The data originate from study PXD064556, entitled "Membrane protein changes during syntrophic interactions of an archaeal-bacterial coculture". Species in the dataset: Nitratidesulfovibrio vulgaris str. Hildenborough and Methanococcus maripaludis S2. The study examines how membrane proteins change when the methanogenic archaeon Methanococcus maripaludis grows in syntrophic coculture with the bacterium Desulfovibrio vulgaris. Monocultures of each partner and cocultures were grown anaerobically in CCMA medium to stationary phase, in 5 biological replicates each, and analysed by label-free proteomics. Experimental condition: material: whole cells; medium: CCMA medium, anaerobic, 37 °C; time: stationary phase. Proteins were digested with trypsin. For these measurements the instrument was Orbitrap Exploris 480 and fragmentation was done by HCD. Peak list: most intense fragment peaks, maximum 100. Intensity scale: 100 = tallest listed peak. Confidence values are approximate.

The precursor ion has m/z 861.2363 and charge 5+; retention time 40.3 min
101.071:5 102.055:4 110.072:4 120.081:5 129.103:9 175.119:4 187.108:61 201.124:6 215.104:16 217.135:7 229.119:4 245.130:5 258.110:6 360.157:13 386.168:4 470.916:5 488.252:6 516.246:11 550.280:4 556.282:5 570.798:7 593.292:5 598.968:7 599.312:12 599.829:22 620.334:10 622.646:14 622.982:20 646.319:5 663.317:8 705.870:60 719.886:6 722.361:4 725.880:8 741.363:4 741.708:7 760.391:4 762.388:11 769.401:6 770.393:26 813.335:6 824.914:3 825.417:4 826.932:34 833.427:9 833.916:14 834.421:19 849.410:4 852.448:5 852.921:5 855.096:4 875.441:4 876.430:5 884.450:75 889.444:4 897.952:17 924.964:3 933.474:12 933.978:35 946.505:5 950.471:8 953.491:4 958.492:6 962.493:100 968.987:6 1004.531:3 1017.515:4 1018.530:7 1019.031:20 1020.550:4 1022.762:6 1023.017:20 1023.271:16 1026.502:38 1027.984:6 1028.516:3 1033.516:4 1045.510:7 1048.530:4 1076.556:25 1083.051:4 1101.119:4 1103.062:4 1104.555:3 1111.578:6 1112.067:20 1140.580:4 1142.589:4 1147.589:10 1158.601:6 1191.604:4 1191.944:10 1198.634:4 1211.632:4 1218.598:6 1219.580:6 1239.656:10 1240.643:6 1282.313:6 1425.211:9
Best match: DVPFDGVFVAIGHVPNSEQAADLGVDLEPDGSIKVDRHMR
Posterior probability: 90%
PTMs: none; Molecular formula: C188H293N53O61S; Calculated monoisotopic mass: 4301.1175 Da; Intensity explained: 63%; Cleavages seen: 19 of 39; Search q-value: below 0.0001; Protein: AhpF family protein/thioredoxin reductase (DVU_0283, Q72FD1); Residues: 574-613; Species: Nitratidesulfovibrio vulgaris
Fragment ions:
175.12: y1
599.31: y4
1198.63: y10
599.83: y10^2
705.87: y12^2
470.92: y12^3
770.39: y13^2
826.93: y14^2
884.45: y15^2
933.98: y16^2
622.98: y16^3
962.49: y17^2
1019.03: y18^2
1076.56: y19^2
1112.07: y20^2
741.71: y20^3
1147.59: y21^2
1211.63: y22^2
1425.21: y26^2
950.47: y26^3
1142.59: y32^3
1191.60: y33^3
215.10: b2
876.43: b17^2
1218.60: b24^2
875.44: y15-H2O^2
924.96: y16-H2O^2
953.49: y17-H2O^2
1103.06: y20-H2O^2
187.11: a2
201.12: internal SI
217.14: internal PF-CO
229.12: internal DL
245.13: internal PF
258.11: internal EQ
360.16: internal PFD
386.17: internal QAAD
516.25: internal PFDGV
663.32: internal PFDGVF
101.07: Q immonium
102.06: E immonium
110.07: H immonium
120.08: F immonium
1191.94: y33^3 13C